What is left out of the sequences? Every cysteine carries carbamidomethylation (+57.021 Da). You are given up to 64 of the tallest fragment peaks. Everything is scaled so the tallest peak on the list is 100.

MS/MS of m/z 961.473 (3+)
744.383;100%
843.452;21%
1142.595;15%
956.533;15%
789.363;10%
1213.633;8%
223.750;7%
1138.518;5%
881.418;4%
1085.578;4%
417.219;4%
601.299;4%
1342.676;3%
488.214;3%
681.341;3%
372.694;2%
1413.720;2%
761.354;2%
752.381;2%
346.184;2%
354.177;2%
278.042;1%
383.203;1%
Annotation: 346.184 is y3 | 372.694 is y7²⁺ | 417.219 is y4 | 488.214 is b5 | 601.299 is b6 | 744.383 is y7 | 789.363 is b8 | 843.452 is y8 | 956.533 is y9 | 1085.578 is y10 | 1142.595 is y11 | 1213.633 is y12 | 1342.676 is y13 | 1413.720 is y14
Rank 1: GGIEMLGMPVMGGPAAAEAGELVPMVAGNR
Est. probability: 90%
Cleavages seen: 13 of 29
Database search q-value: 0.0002
Protein match: Putative 2-hydroxy-3-oxopropionate reductase (garR, A0A060HIX3)
Species: Nitrososphaera viennensis
Residues the ladder does not order: G1-M5, G7-M8, P9-A16, P24-V26, G28-R30

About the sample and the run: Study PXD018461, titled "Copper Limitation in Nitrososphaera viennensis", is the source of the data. Species sampled: Nitrososphaera viennensis EN76. Conditions of this sample: strain: EN76; material: cells; treatment: copper limitation (TETA chelator); time: 13 days; extract: TRIzol protein extract. The sample was digested using trypsin. The peptides were measured on Q Exactive Plus. Processing: isotope clusters collapsed and converted to charge 1; other peaks left as measured.